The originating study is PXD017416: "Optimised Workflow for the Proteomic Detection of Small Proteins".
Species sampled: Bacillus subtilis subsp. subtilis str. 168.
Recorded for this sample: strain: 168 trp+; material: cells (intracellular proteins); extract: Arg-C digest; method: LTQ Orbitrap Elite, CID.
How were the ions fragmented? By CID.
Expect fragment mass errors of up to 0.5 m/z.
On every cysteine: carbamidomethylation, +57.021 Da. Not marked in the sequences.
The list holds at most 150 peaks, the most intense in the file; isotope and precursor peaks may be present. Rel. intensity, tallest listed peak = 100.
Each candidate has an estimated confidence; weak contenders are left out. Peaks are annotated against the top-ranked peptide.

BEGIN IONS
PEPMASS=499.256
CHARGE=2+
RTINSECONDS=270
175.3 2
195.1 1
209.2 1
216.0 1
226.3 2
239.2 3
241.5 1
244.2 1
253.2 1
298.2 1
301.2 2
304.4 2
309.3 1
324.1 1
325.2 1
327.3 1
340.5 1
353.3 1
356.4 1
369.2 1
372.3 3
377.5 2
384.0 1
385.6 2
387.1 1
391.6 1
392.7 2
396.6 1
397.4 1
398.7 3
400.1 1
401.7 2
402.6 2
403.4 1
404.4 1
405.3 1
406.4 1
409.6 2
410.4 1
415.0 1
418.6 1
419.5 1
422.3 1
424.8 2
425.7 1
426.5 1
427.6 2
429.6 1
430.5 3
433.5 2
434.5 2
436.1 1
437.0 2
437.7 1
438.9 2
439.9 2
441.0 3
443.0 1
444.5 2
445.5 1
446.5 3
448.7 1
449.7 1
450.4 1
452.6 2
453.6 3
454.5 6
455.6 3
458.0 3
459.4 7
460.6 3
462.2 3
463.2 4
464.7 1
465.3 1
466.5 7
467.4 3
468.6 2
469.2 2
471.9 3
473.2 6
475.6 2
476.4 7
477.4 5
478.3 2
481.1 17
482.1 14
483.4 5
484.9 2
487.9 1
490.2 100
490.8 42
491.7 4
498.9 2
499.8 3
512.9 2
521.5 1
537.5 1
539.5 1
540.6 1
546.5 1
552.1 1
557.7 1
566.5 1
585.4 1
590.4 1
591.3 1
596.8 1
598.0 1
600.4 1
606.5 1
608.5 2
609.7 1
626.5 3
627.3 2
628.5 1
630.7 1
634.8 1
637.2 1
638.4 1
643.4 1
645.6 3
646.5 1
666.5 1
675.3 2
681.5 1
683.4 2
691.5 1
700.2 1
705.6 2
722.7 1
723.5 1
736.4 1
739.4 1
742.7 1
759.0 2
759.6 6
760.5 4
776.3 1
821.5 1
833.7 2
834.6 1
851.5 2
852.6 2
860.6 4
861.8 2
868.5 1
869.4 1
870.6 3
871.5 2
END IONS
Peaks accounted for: 239.2 = b2+ | 372.3 = y3+ | 459.4 = y4+ | 490.2 = precursor-H2O++ | 608.5 = b6-H2O+ | 609.7 = b6-H2O+ 13C | 626.5 = b6+ | 759.6 = y7+ | 760.5 = y7+ 13C | 851.5 = b8+ | 860.6 = y8+
Call: HTNVSSPQK [fairly high, 95%]
Modified residues: none | Monoisotopic mass: 996.4989 Da | Explained intensity: 30% | Bonds covered: 5 of 8 | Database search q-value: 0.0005 | Species: Bacillus subtilis